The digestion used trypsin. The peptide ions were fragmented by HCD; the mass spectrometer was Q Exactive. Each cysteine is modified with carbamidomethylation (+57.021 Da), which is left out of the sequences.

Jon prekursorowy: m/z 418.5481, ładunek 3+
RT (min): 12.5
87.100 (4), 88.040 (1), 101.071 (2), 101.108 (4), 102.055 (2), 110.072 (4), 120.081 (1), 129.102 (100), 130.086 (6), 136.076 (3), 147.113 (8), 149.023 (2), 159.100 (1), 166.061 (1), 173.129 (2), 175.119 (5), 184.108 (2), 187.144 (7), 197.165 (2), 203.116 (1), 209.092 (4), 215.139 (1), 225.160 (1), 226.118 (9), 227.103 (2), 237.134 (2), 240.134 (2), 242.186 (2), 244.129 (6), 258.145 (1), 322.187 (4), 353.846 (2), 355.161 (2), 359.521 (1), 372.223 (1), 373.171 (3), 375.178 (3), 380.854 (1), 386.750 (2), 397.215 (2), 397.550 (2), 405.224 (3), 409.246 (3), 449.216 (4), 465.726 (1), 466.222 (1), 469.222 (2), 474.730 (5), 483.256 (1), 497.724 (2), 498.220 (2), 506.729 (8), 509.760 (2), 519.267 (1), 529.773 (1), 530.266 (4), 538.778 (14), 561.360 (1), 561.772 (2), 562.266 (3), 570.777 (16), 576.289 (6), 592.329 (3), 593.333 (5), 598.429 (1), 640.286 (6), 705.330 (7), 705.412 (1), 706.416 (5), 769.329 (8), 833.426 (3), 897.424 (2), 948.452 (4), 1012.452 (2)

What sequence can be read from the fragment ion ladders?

Since the precursor at m/z 418.5481 has charge 3+, its neutral mass is 1252.622 Da.

From a start of water plus a proton (19.018), the y ions read from the C-terminal end:
y1 175.119: +156.101 = R
y2 322.187: +147.068 = F
y3 469.222: +147.035 = M(+15.99)
y5 640.286: +171.064 = a mass that would fit G + N
y6 769.329: +129.043 = E
y7 897.424: +128.095 = K
y8 1012.452: +115.028 = D
The last y ion falls 241.18 short of MH+, which corresponds to a mass that would fit K + L/I

Reading, N- to C-terminus: [241.18]DKE[171.064]M[+15.9949]FR (unresolved stretches are given as masses).

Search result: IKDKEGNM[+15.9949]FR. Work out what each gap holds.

The gap of 241.18 is IK, calculated 241.179.
The gap of 171.064 is GN, calculated 171.064.
Total: 1252.623 Da calculated, 1252.622 Da from the precursor.

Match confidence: confident
Assignments:
- y9²⁺, 570.777
- y9-CH4SO²⁺, 538.778
- y8²⁺, 506.729
- y6, 769.329
- y6-CH4SO, 705.330
- y5-CH4SO, 576.289
- y5, 640.286
- y8-CH4SO²⁺, 474.730
- y1, 175.119
- y7²⁺, 449.216
- y8-CH4SO, 948.452
- y2, 322.187
- imm K, 101.108
- y7-CH4SO, 833.426
- y9-NH3²⁺, 562.266
- y3-CH4SO, 405.224
- DKE internal, 373.171
- y8, 1012.452
- y3, 469.222
- y7, 897.424
- b2, 242.186
- y8-NH3²⁺, 498.220
- DKE-H2O internal, 355.161
- y8-H2O²⁺, 497.724
- y9-H2O²⁺, 561.772
- parent-CH4SO³⁺+i, 397.550
- imm E, 102.055
- parent-CH4SO³⁺, 397.215
- imm F, 120.081
- b2-NH3, 225.160
- y4-CH4SO, 519.267
- KDK internal, 372.223
- imm D, 88.040
- y9³⁺, 380.854